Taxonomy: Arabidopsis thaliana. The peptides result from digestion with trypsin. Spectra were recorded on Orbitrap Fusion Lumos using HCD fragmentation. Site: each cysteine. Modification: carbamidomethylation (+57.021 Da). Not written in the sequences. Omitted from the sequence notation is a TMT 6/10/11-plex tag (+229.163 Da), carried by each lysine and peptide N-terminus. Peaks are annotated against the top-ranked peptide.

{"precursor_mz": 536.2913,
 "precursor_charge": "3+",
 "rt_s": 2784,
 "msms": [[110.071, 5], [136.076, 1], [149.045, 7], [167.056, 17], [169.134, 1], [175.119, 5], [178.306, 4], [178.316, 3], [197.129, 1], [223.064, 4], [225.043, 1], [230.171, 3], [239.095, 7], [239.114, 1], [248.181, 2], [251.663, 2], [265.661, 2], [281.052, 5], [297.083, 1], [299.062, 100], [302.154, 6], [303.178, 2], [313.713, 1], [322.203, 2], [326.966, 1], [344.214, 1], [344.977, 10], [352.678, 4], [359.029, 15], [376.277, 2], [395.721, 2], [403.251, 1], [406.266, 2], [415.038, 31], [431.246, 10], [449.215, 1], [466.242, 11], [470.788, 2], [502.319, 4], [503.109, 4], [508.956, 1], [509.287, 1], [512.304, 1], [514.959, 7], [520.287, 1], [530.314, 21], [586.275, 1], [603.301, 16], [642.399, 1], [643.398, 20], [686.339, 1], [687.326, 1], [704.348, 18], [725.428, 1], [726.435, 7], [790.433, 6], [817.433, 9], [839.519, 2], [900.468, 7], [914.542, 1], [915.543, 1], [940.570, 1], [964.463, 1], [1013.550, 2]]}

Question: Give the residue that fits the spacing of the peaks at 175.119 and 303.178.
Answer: The separation is 128.059, consistent with glutamine (Q) at residue mass 128.059.

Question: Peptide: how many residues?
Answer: Peptide length = 11 residues.

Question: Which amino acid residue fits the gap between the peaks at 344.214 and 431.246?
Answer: The gap equals 87.032 and corresponds to serine (S), which has a residue mass of 87.032.

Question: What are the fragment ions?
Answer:
- 175.12: y1 +R
- 303.18: y2 +Q
- 466.24: y3 +Y
- 603.30: y4 +H
- 302.15: y4++
- 704.35: y5 +T
- 352.68: y5++
- 817.43: y6 +I
- 964.46: y7 +M[+15.9949]
- 344.21: b1 +N
- 431.25: b2 +S
- 530.31: b3 +V
- 643.40: b4 +L
- 790.43: b5 +M[+15.9949]
- 449.22: y3-NH3
- 586.28: y4-NH3
- 686.34: y5-H2O
- 687.33: y5-NH3
- 900.47: y7-CH4SO
- 1013.55: y8-CH4SO
- 512.30: b3-H2O
- 726.44: b5-CH4SO
- 839.52: b6-CH4SO
- 940.57: b7-CH4SO
- 403.25: a2
- 502.32: a3
- 514.96: parent-CH4SO+++
- 110.07: immonium H
- 136.08: immonium Y
- 230.17: whole tag

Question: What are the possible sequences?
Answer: NSVLM[+15.9949]ITHYQR - 0.99

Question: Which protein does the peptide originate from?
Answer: ABC transporter I family member 6, chloroplastic (ABCI6, Q9CAF5), residues 288 to 298 (shared; other genes: 3).